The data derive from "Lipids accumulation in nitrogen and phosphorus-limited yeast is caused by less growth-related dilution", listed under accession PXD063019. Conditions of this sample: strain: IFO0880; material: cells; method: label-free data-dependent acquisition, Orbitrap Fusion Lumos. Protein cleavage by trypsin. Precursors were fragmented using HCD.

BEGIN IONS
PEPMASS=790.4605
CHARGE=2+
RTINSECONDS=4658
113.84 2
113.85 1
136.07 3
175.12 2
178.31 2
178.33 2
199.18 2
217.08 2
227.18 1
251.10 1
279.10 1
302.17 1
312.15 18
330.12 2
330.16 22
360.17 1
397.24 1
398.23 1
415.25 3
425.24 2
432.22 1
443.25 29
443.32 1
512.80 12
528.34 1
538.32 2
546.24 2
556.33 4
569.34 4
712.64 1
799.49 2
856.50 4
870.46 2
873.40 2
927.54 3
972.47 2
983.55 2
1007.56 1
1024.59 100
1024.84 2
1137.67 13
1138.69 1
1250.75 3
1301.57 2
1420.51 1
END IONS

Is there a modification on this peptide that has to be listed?
No modification to report.

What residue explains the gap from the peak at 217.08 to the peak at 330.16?
Between the peaks lies a gap of 113.08, matching leucine or isoleucine (L/I), for which the residue mass is 113.08.

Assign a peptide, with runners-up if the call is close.
- DTIIIPAGGAVNLAVR (prob. 0.99)

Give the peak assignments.
175.12 is y1, 856.50 is y9, 927.54 is y10, 1024.59 is y11, 512.80 is y11²⁺, 1137.67 is y12, 569.34 is y12²⁺, 1250.75 is y13, 217.08 is b2, 330.16 is b3, 443.25 is b4, 556.33 is b5, 1007.56 is y11-NH3, 312.15 is b3-H2O, 425.24 is b4-H2O, 538.32 is b5-H2O, 302.17 is a3, 415.25 is a4, 528.34 is a5, 199.18 is II-CO internal, 227.18 is II internal

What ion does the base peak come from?
mz=1024.59; ion=y11; description=the last 11 residues (PAGGAVNLAVR), charge 1+

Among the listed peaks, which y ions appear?
y1, y9, y10, y11, y12 and y13.